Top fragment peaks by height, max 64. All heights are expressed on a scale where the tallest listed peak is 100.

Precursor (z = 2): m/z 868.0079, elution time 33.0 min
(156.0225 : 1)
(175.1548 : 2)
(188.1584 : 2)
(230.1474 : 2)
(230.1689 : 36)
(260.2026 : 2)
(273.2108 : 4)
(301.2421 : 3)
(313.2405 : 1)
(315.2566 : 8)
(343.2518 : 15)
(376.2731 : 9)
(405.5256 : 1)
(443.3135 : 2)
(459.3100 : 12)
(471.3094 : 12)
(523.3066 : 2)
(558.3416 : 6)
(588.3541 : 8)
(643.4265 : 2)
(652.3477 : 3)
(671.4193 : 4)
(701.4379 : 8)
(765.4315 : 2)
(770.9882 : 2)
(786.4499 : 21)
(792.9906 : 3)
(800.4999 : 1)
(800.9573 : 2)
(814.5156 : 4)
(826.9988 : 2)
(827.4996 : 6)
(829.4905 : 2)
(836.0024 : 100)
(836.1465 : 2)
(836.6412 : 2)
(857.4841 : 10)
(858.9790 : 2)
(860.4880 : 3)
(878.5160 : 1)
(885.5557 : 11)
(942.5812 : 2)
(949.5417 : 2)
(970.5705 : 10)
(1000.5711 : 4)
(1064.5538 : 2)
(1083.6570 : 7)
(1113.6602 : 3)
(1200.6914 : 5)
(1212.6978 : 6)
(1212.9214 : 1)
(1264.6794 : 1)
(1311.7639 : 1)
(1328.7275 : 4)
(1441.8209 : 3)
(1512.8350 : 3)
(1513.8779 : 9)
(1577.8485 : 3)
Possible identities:
- [TMT6plex]-LQSLDALLEM[Oxidation]K[TMT6plex] (confidence 0.99)
Modified residues: a TMT 6/10/11-plex tag on the N-terminus, oxidation on M10 and a TMT 6/10/11-plex tag on K11
Formula: C71[13C]8H137N15[15N]2O23S
Calculated mass: 1734.0003 Da
Backbone bonds with an ion: 10 of 10
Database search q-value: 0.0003
Stretches of unproven order: none
Annotated peaks: 230.1689 -> whole tag; 315.2566 -> a(1); 343.2518 -> b(1); 376.2731 -> y(1); 443.3135 -> a(2); 459.3100 -> y(2)-CH4SO; 471.3094 -> b(2); 523.3066 -> y(2); 558.3416 -> b(3); 588.3541 -> y(3)-CH4SO; 643.4265 -> a(4); 652.3477 -> y(3); 671.4193 -> b(4); 701.4379 -> y(4)-CH4SO; 765.4315 -> y(4); 786.4499 -> b(5); 814.5156 -> y(5)-CH4SO; 829.4905 -> a(6); 836.0024 -> precursor-CH4SO 2+; 857.4841 -> b(6); 878.5160 -> y(5); 885.5557 -> y(6)-CH4SO; 942.5812 -> a(7); 970.5705 -> b(7); 1083.6570 -> b(8); 1113.6602 -> y(8)-CH4SO; 1200.6914 -> y(9)-CH4SO; 1212.6978 -> b(9)

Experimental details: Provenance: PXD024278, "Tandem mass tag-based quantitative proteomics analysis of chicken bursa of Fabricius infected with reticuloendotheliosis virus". Sample organism: Gallus gallus. The sample: strain: specific-pathogen-free chicken; material: bursa of Fabricius; fraction: 8. The peptides result from digestion with trypsin. Instrument used: Q Exactive Plus. Fragmentation used: HCD.